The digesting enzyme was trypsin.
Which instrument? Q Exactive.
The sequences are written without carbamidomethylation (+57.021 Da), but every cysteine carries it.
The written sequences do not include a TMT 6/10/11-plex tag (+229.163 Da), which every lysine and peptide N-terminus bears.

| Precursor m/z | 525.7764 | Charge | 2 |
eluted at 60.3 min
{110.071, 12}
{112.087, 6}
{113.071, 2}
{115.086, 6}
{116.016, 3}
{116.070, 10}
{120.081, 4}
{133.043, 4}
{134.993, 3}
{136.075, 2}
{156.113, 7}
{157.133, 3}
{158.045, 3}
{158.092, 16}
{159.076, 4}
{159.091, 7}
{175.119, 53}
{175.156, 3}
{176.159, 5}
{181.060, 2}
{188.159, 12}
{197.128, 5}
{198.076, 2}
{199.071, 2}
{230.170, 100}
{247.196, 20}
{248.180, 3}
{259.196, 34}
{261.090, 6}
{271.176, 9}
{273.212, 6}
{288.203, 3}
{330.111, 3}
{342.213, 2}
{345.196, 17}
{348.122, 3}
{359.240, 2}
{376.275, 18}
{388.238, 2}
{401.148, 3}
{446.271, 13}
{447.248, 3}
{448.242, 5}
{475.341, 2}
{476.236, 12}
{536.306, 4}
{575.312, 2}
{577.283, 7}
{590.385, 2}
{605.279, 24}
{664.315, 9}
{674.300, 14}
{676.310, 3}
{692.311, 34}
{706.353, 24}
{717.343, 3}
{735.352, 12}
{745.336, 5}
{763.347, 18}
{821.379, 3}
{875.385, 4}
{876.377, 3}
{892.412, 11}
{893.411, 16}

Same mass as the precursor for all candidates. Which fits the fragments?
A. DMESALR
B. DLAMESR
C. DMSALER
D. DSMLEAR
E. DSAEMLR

Option: A; peptide: DMESALR. Count of matched b and y ions: 11 for A, 3 for B, 5 for C, 3 for D and 5 for E.

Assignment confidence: 99%
Peak labels: R-NH3 immonium = 112.087, y1-NH3 = 158.092, internal SA = 159.076, y1 = 175.119, tag ion = 230.170, internal ME = 261.090, y2-NH3 = 271.176, y2 = 288.203, internal MES-H2O = 330.111, y3-NH3 = 342.213, b1 = 345.196, internal MES = 348.122, y3 = 359.240, y4 = 446.271, a2 = 448.242, b2 = 476.236, y5 = 575.312, a3 = 577.283, b3 = 605.279, a4 = 664.315, b4-H2O = 674.300, b4 = 692.311, y6 = 706.353, a5 = 735.352, b5-H2O = 745.336, b5 = 763.347